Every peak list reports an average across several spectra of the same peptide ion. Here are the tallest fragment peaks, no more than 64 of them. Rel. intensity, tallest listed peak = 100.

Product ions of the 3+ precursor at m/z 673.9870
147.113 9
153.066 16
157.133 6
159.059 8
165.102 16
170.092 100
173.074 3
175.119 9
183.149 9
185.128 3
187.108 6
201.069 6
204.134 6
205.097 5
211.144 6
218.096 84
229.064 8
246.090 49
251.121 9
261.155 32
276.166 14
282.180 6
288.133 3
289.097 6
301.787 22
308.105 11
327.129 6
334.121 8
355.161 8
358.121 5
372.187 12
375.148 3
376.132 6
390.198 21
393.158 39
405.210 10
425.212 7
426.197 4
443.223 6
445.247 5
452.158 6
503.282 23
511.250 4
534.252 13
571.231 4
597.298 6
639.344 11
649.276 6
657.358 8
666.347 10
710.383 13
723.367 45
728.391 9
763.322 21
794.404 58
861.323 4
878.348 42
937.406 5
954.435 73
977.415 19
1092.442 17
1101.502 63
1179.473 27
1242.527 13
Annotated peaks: 175.119 = y1 +R; 276.166 = y2 +T; 405.210 = y3 +E; 534.252 = y4 +E; 649.276 = y5 +D; 763.322 = y6 +N; 878.348 = y7 +D; 977.415 = y8 +V; 1092.442 = y9 +D; 1179.473 = y10 +S; 372.187 = b4; 443.223 = b5 +A; 657.358 = b7 +LT; 728.391 = b8 +A; 861.323 = y7-NH3; 355.161 = b4-NH3; 425.212 = b5-H2O; 426.197 = b5-NH3; 639.344 = b7-H2O; 710.383 = b8-H2O
Best hit: QATAALTALSDVDNDEETR
Assignment confidence: 99%
PTMs: none; Monoisotopic mass: 2018.9393 Da; Cleavages seen: 14 of 18; From protein: Mechanosensitive channel MscK (mscK, P77338); Organism: Escherichia coli; Residues the ladder does not order: Q1-A4, L6-T7

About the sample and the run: The origin of the sample is Escherichia coli. Which fragmentation method? HCD.